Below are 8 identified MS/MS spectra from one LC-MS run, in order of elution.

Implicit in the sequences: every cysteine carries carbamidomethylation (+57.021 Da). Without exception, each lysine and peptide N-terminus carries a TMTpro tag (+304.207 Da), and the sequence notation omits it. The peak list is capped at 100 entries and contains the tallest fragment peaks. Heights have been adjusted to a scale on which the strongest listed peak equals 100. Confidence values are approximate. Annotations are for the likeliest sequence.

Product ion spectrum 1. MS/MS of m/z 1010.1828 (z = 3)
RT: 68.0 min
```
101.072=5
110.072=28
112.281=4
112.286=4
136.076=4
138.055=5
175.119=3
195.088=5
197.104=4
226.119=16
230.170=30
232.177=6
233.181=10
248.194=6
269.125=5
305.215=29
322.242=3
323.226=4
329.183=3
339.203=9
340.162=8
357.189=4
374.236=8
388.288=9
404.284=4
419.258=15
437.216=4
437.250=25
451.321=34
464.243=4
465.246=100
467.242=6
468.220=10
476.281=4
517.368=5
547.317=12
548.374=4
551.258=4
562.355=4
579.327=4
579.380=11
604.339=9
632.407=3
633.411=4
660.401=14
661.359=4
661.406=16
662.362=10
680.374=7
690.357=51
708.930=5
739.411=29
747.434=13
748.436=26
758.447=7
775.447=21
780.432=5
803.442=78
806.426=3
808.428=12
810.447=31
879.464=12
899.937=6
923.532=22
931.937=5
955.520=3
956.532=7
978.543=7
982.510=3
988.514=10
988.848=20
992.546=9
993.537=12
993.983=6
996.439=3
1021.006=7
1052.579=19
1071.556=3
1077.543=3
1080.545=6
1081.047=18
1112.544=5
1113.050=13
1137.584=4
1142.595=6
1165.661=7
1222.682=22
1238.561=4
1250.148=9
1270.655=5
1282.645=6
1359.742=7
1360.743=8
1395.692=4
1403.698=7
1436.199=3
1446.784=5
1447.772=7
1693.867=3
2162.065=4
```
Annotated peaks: {"y1 +K": 451.321, "y2 +Q": 579.380, "y3 +C": 739.411, "y4 +A": 810.447, "y5 +L": 923.532, "y6 +E": 1052.579, "y7 +I": 1165.661, "y8 +G": 1222.682, "y9 +H": 1359.742, "y9++": 680.374, "y10 +S": 1446.784, "y18++": 1112.544, "b1 +C": 465.246, "b3 +PQ": 690.357, "b4 +L": 803.442, "b8": 1071.556, "b9 +A": 1142.595, "b10 +Q": 1270.655, "y2-NH3": 562.355, "y18-CH4SO++": 1080.545, "a1": 437.250, "a3": 662.362, "a4": 775.447, "int HG": 195.088, "int PQ": 226.119, "int PGGG": 269.125, "int PQL": 339.203, "int PGGGA": 340.162, "int HGIE": 437.216, "int PGGGAQ": 468.220, "immonium Q": 101.072, "immonium H": 110.072, "immonium Y": 136.076, "whole tag": 305.215, "y18-CH4SO++ M+1": 1081.047, "y18++ M+1": 1113.050, "y9 M+1": 1360.743}
Sequence: CPQLPGGGAQM[Oxidation]YSHGIELACQK selected as M+2 (0.99)

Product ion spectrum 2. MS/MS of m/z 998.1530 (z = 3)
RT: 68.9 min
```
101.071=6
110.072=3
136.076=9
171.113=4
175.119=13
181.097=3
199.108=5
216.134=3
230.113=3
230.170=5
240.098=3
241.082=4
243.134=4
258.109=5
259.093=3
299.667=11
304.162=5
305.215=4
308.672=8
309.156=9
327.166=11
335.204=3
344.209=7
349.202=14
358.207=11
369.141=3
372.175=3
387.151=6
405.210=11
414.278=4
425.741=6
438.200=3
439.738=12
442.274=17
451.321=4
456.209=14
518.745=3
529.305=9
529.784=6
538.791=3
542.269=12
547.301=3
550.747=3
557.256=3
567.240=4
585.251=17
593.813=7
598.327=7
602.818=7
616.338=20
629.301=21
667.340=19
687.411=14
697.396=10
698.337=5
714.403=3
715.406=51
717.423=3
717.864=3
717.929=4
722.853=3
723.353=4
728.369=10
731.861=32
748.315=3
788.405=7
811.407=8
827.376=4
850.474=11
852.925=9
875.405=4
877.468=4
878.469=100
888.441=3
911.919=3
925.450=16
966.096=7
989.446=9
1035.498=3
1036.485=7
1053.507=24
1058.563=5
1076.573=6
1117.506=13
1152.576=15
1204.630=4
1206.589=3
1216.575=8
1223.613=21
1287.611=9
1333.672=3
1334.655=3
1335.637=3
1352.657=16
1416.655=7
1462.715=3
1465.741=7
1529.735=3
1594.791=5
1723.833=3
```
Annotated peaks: {"y1 +R": 175.119, "y2 +E": 304.162, "y3 +T": 405.210, "y4 +H": 542.269, "y5 +S": 629.301, "y6 +V": 728.369, "y7 +M[Oxidation]": 875.405, "y8 +N": 989.446, "y9 +Q": 1117.506, "y10 +V": 1216.575, "y11 +A": 1287.611, "y12 +E": 1416.655, "y13 +L": 1529.735, "b1 +H": 442.274, "b2 +S": 529.305, "b3 +S": 616.338, "b3++": 308.672, "b4 +V": 715.406, "b4++": 358.207, "b5 +Y": 878.469, "b5++": 439.738, "b7 +PT": 1076.573, "b7++": 538.791, "b8 +Q": 1204.630, "b8++": 602.818, "b9 +E": 1333.672, "b9++": 667.340, "b10 +E": 1462.715, "b10++": 731.861, "b11++ +L": 788.405, "b12++ +E": 852.925, "b13++ +A": 888.441, "y7-CH4SO": 811.407, "y8-CH4SO": 925.450, "y9-CH4SO": 1053.507, "y9-NH3++": 550.747, "y10-CH4SO": 1152.576, "y11-CH4SO": 1223.613, "y12-CH4SO": 1352.657, "y13-CH4SO": 1465.741, "y14-CH4SO": 1594.791, "y15-CH4SO": 1723.833, "b3-H2O": 598.327, "b3-H2O++": 299.667, "b4-H2O": 697.396, "b4-H2O++": 349.202, "b7-H2O": 1058.563, "b7-H2O++": 529.784, "b8-H2O++": 593.813, "b10-H2O++": 722.853, "b10-NH3++": 723.353, "b21-H2O++": 1335.637, "a1": 414.278, "a4": 687.411, "a5": 850.474, "int AV": 171.113, "int PT-H2O": 181.097, "int PT": 199.108, "int TQ": 230.113, "int QE-H2O": 240.098, "int EE-H2O": 241.082, "int EL": 243.134, "int QE": 258.109, "int EE": 259.093, "int PTQ-H2O": 309.156, "int PTQ": 327.166, "int QEE-H2O": 369.141, "int EEL": 372.175, "int QEE": 387.151, "int PTQE": 456.209, "int PTQEE": 585.251, "int PTQEEL": 698.337, "immonium Q": 101.071, "immonium H": 110.072, "immonium Y": 136.076, "whole tag": 305.215}
Sequence: HSSVYPTQEELEAVQNM[Oxidation]VSHTER selected as M+1 (0.99)

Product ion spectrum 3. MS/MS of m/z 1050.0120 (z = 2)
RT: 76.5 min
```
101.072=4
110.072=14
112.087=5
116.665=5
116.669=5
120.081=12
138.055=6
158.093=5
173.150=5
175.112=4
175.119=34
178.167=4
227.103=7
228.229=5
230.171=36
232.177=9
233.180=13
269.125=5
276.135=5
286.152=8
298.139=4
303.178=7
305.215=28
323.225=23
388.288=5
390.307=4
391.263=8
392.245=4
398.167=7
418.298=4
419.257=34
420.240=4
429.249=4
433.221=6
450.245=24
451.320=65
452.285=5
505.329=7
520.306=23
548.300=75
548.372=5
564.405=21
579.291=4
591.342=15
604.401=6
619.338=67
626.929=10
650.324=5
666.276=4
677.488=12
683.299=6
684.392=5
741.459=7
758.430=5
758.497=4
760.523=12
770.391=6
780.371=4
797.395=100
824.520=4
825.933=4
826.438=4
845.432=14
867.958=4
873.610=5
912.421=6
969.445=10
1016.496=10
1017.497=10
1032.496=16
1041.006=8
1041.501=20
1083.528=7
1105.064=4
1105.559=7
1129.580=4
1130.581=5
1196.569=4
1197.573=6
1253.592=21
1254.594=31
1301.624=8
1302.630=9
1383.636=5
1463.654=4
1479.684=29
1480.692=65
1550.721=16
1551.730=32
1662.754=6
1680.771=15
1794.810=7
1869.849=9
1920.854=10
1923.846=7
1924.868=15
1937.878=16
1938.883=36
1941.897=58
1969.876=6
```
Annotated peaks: {"y1 +R": 175.119, "y2 +Q": 303.178, "y3 +F": 450.245, "y4 +E": 579.291, "y5 +A": 650.324, "y6 +F": 797.395, "y7 +D": 912.421, "y8 +G": 969.445, "y10 +NL": 1196.569, "y11 +G": 1253.592, "y13 +PE": 1479.684, "y14 +A": 1550.721, "b1 +N": 419.257, "b2 +E": 548.300, "b3 +A": 619.338, "b5 +PE": 845.432, "b7 +GN": 1016.496, "b8 +L": 1129.580, "b10 +GD": 1301.624, "y1-NH3": 158.093, "y2-NH3": 286.152, "y3-NH3": 433.221, "y6-NH3": 780.371, "a1": 391.263, "a2": 520.306, "a3": 591.342, "precursor-NH3++": 1041.006, "int PE": 227.103, "int FQ": 276.135, "int EAP": 298.139, "int PEGN": 398.167, "immonium Q": 101.072, "immonium R-NH3": 112.087, "immonium F": 120.081, "whole tag": 305.215, "b7 M+1": 1017.497, "precursor-NH3++ M+1": 1041.501, "b8 M+1": 1130.581, "y10 M+1": 1197.573, "y11 M+1": 1254.594, "b10 M+1": 1302.630, "y13 M+1": 1480.692, "y14 M+1": 1551.730}
Sequence: NEAPEGNLGDFAEFQR selected as M+1 (0.90)

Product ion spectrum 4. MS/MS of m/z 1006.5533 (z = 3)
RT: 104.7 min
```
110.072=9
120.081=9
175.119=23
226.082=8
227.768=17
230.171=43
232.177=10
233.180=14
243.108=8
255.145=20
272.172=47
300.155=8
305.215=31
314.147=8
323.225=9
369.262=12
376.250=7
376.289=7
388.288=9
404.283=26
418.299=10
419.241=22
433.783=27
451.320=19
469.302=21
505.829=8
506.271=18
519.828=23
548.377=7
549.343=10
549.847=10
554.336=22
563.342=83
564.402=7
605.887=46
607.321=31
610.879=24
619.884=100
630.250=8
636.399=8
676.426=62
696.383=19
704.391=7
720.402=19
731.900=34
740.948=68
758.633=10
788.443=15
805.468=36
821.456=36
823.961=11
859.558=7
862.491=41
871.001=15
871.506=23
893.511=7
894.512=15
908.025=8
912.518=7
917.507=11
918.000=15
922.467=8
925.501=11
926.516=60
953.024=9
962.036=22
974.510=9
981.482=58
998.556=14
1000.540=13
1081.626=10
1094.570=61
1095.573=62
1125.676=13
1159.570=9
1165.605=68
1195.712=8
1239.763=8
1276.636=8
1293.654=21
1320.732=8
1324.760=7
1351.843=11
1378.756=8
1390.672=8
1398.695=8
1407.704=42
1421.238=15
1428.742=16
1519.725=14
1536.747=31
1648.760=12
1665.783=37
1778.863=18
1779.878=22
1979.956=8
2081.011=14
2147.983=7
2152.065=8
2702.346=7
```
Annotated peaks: {"y1 +R": 175.119, "y2 +P": 272.172, "y3 +F": 419.241, "y4 +S": 506.271, "y5 +T": 607.321, "y6 +I": 720.402, "y7 +T": 821.456, "y8 +C": 981.482, "y9 +L": 1094.570, "y10 +A": 1165.605, "y11 +Q": 1293.654, "y12 +N": 1407.704, "y13 +E": 1536.747, "y14 +E": 1665.783, "y15 +L": 1778.863, "b1++ +K": 369.262, "b2++ +E": 433.783, "b3++ +A": 469.302, "b4++ +T": 519.828, "b5 +S": 1125.676, "b5++": 563.342, "b6++ +I": 619.884, "b7 +L": 1351.843, "b7++": 676.426, "b8++ +E": 740.948, "b9++ +E": 805.468, "b10++ +N": 862.491, "b11++ +Q": 926.516, "b12++ +A": 962.036, "y2-NH3": 255.145, "y11-NH3": 1276.636, "y12-NH3": 1390.672, "y13-NH3": 1519.725, "y14-NH3": 1648.760, "b5-H2O++": 554.336, "b6-H2O++": 610.879, "b11-H2O++": 917.507, "b11-NH3++": 918.000, "b12-H2O++": 953.024, "precursor-NH3+++": 1000.540, "int NQ": 243.108, "int NQA": 314.147, "immonium F": 120.081, "whole tag": 305.215, "y9 M+1": 1095.573, "y15 M+1": 1779.878}
Sequence: KEATSILEENQALCTITSFPR selected as M+1 (0.99)

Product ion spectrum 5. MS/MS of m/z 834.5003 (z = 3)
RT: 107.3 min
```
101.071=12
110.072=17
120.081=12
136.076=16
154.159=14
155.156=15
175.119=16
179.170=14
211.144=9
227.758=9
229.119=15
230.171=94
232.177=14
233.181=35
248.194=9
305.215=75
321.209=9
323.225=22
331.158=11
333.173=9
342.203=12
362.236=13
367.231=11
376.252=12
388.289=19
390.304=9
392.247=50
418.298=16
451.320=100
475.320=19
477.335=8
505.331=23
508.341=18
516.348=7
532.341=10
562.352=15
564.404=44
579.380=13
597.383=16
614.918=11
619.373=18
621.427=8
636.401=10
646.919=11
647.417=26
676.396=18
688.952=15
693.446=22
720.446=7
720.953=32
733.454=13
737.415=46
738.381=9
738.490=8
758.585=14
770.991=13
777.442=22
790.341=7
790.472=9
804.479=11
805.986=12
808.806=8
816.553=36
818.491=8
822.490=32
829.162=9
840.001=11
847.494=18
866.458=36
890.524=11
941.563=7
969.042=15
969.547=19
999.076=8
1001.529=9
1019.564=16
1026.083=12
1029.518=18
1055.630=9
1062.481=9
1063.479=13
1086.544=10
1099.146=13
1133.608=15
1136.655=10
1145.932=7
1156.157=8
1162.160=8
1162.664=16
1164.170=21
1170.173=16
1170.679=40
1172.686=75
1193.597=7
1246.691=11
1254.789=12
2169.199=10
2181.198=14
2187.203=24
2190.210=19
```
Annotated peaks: {"y1 +K": 451.320, "y2 +L": 564.404, "y3 +E": 693.446, "y4 +E": 822.490, "y5 +K": 1254.789, "y8++ +ENL": 805.986, "y11++ +GTI": 941.563, "b1 +S": 392.247, "b2 +L": 505.331, "b3 +N": 619.373, "b4 +G": 676.396, "b5 +T": 777.442, "b6 +I": 890.524, "b7 +E": 1019.564, "b8 +N": 1133.608, "b9 +L": 1246.691, "b10++ +K": 840.001, "b12++ +EE": 969.042, "y4-H2O": 804.479, "a2": 477.335, "whole tag": 305.215, "b12++ M+1": 969.547}
Sequence: SLNGTIENLKEELK selected as M+1 (0.99)

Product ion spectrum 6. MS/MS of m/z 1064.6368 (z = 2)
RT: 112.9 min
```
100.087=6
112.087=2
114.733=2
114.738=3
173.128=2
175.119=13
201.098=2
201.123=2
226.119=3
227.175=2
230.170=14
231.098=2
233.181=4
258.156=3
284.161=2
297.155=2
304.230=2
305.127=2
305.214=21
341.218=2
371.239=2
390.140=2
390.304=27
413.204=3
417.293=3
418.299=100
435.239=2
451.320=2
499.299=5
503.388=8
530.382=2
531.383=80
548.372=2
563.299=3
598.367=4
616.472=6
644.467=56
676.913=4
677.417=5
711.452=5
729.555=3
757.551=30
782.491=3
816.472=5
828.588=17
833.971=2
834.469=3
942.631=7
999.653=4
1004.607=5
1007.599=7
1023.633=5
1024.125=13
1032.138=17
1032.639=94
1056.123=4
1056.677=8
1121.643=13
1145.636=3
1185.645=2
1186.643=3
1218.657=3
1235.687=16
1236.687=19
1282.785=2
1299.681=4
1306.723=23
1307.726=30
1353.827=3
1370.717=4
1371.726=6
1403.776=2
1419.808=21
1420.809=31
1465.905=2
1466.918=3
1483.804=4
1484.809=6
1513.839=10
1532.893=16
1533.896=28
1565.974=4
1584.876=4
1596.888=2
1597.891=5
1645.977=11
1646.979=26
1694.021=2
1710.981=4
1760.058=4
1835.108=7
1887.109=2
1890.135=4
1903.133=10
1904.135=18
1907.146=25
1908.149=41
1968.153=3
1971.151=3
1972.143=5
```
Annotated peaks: {"y1 +R": 175.119, "y3 +IM[Oxidation]": 435.239, "y4 +Q": 563.299, "y11": 1185.645, "y12 +N": 1299.681, "y13 +A": 1370.717, "y14 +L": 1483.804, "y15 +I": 1596.888, "b1 +L": 418.299, "b2 +I": 531.383, "b3 +I": 644.467, "b4 +L": 757.551, "b5 +A": 828.588, "b6 +N": 942.631, "b7 +G": 999.653, "b8 +G": 1056.677, "b12": 1465.905, "y2-CH4SO": 258.156, "y2-NH3": 305.127, "y3-CH4SO": 371.239, "y4-CH4SO": 499.299, "y5-CH4SO": 598.367, "y6-CH4SO": 711.452, "y7-CH4SO": 782.491, "y9-CH4SO": 1007.599, "y11-CH4SO": 1121.643, "y12-CH4SO": 1235.687, "y13-CH4SO": 1306.723, "y14-CH4SO": 1419.808, "y15-CH4SO": 1532.893, "y16-CH4SO": 1645.977, "a1": 390.304, "a2": 503.388, "a3": 616.472, "a4": 729.555, "precursor-CH4SO++": 1032.138, "int PQA": 297.155, "int LVQ": 341.218, "immonium R-NH3": 112.087, "whole tag": 305.214, "precursor-CH4SO++ M+1": 1032.639, "y11 M+1": 1186.643, "y12-CH4SO M+1": 1236.687, "y13-CH4SO M+1": 1307.726, "y13 M+1": 1371.726, "y14-CH4SO M+1": 1420.809, "b12 M+1": 1466.918, "y14 M+1": 1484.809, "y15-CH4SO M+1": 1533.896, "y15 M+1": 1597.891, "y16-CH4SO M+1": 1646.979}
Sequence: LIILANGGPQALVQIM[Oxidation]R selected as M+1 (0.99)

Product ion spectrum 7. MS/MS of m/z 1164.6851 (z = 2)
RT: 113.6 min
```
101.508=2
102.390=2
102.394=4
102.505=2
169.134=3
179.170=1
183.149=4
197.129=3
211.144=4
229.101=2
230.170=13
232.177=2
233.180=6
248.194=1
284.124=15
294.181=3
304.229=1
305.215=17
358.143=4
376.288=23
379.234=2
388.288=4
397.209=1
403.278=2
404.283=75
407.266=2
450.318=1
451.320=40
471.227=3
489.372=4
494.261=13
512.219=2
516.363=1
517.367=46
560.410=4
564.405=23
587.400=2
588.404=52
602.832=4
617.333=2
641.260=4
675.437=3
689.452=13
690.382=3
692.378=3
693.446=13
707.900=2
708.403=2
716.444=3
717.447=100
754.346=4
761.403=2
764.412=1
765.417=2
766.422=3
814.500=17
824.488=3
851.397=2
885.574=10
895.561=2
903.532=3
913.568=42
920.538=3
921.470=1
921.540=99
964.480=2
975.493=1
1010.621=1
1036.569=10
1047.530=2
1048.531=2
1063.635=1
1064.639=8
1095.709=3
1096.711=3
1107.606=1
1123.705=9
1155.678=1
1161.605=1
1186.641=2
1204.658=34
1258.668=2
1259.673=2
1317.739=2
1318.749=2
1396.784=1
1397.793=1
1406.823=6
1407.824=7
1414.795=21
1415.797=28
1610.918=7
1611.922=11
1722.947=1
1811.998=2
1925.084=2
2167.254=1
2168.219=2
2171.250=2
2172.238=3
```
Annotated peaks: {"y1 +K": 451.320, "y2 +L": 564.405, "y3 +E": 693.446, "y4 +M": 824.488, "y5 +P": 921.540, "y6 +D": 1036.569, "y7 +A": 1107.606, "y8 +P": 1204.658, "y8++": 602.832, "y9 +L": 1317.739, "y10 +P": 1414.795, "y10++": 707.900, "y12 +PV": 1610.918, "b1 +V": 404.283, "b2 +L": 517.367, "b3 +A": 588.404, "b4 +E": 717.447, "b5 +P": 814.500, "b6 +V": 913.568, "b7 +P": 1010.621, "b8 +L": 1123.705, "b11 +PAD": 1406.823, "y3-H2O": 675.437, "y5-H2O": 903.532, "y8-H2O": 1186.641, "y10-H2O": 1396.784, "y13-NH3": 1722.947, "b6-H2O": 895.561, "a1": 376.288, "a2": 489.372, "a3": 560.410, "a4": 689.452, "a6": 885.574, "a8": 1095.709, "precursor-NH3++": 1155.678, "int PV-CO": 169.134, "int PL-CO": 183.149, "int PV": 197.129, "int PL": 211.144, "int PM": 229.101, "int PAD": 284.124, "int PVP": 294.181, "int PME": 358.143, "int PLPA": 379.234, "int AEPV": 397.209, "int PVPL": 407.266, "int PMEL": 471.227, "int PLPAD": 494.261, "int PADPM": 512.219, "int PADPME": 641.260, "whole tag": 305.215, "y10++ M+1": 708.403, "a8 M+1": 1096.711, "y9 M+1": 1318.749, "y10-H2O M+1": 1397.793, "b11 M+1": 1407.824, "y10 M+1": 1415.797, "y12 M+1": 1611.922}
Sequence: VLAEPVPLPADPMELK selected as M+1 (0.99)

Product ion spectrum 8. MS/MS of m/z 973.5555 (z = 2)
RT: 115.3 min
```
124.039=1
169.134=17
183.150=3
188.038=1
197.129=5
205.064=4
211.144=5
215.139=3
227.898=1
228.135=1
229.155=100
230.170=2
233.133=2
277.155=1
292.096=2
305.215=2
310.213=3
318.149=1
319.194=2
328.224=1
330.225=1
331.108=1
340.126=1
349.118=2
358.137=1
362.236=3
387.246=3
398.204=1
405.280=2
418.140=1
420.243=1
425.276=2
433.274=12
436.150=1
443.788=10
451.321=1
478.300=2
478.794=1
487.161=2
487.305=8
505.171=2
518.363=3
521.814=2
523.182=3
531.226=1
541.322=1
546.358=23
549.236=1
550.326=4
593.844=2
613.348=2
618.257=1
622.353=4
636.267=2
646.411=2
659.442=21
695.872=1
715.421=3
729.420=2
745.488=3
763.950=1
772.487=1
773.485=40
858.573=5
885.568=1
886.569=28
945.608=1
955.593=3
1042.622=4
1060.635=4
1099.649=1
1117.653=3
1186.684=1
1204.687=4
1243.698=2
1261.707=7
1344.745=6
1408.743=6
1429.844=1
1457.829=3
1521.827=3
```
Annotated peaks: {"y2 +PL": 229.155, "y3 +V": 328.224, "y4 +P": 425.276, "b1 +G": 362.236, "b2 +A": 433.274, "b3 +I": 546.358, "b4 +L": 659.442, "b5 +N": 773.485, "b6 +I": 886.569, "b8 +SS": 1060.635, "b9 +G": 1117.653, "b10 +S": 1204.687, "b11 +G": 1261.707, "b12 +M[Oxidation]": 1408.743, "b13 +L": 1521.827, "y2-H2O": 211.144, "y3-H2O": 310.213, "b7-H2O": 955.593, "b8-H2O": 1042.622, "b9-H2O": 1099.649, "b10-H2O": 1186.684, "b11-H2O": 1243.698, "b12-CH4SO": 1344.745, "b13-CH4SO": 1457.829, "a2": 405.280, "a3": 518.363, "a5": 745.488, "a6": 858.573, "int PV-CO": 169.134, "int PV": 197.129, "int GM[Oxidation]": 205.064, "int LN": 228.135, "int SGM[Oxidation]": 292.096, "int GM[Oxidation]L": 318.149, "int GSGM[Oxidation]": 349.118, "whole tag": 305.215}
Sequence: GAILNISSGSGM[Oxidation]LPVPL (0.99)

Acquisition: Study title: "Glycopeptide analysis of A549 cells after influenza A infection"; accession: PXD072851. Recorded for this sample: organism: Homo sapiens; influenza A virus; strain: A549; material: cells; fraction: F14. The sample was digested using trypsin. Peptides were fragmented with HCD.